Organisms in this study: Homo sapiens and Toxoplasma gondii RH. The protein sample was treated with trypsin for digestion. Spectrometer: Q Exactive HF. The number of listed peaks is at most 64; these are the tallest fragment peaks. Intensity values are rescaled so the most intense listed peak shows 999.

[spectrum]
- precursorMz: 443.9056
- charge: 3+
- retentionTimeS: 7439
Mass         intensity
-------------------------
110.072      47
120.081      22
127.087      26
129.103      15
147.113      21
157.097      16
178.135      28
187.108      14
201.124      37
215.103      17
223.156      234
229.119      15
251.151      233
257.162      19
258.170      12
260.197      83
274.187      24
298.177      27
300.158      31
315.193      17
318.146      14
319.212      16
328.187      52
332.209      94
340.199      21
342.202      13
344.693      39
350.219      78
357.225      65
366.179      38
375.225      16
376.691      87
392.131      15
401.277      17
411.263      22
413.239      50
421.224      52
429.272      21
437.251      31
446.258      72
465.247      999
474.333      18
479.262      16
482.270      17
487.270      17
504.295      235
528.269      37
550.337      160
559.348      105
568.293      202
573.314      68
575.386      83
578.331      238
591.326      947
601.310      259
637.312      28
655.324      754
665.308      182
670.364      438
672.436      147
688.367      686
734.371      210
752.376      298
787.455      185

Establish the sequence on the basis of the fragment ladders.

Converting the precursor at m/z 443.9056 (3+) to neutral mass gives 1328.695 Da.

y series read C-terminus first; origin at water plus a proton (19.018):
y2 274.187: +255.169 = maybe R + V; order not shown
y3 421.224: +147.037 = M(+15.99)
y4 568.293: +147.069 = F
y5 655.324: +87.031 = S
y6 752.376: +97.052 = P
Beyond the last y ion, up to the whole peptide (MH+): 577.33 = an unassigned stretch

b-ion series, N-terminus onward, starting at 1.007 (a proton):
b2 251.151: +250.144 = maybe H + L/I; order not shown
b3 350.219: +99.068 = V
b4 465.247: +115.028 = D
b5 578.331: +113.084 = L/I

From these steps alone: {250.144}VDLPSFM(+15.99){255.169}. Read L as L or I.

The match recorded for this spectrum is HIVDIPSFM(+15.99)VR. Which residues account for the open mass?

HI weighs 250.143, for the gap of 250.144.
VR weighs 255.170, for the gap of 255.169.
Its calculated mass is 1328.691 Da, and the precursor gives 1328.695.

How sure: 0.99
Explained peaks:
imm(H)	110.072
imm(F)	120.081
internal-VD-CO	187.108
internal-DI-CO	201.124
internal-VD	215.103
a2	223.156
internal-DI	229.119
b2	251.151
y2-NH3	257.162
y2	274.187
internal-IPS	298.177
internal-IVD	328.187
b3-H2O	332.209
y6-CH4SO^2	344.693
b3	350.219
y3-CH4SO	357.225
y6^2	376.691
y3	421.224
a4	437.251
b4	465.247
y4-CH4SO	504.295
a5	550.337
y4	568.293
b5	578.331
y5-CH4SO	591.326
y5-H2O	637.312
y5	655.324
y6-H2O	734.371
y6	752.376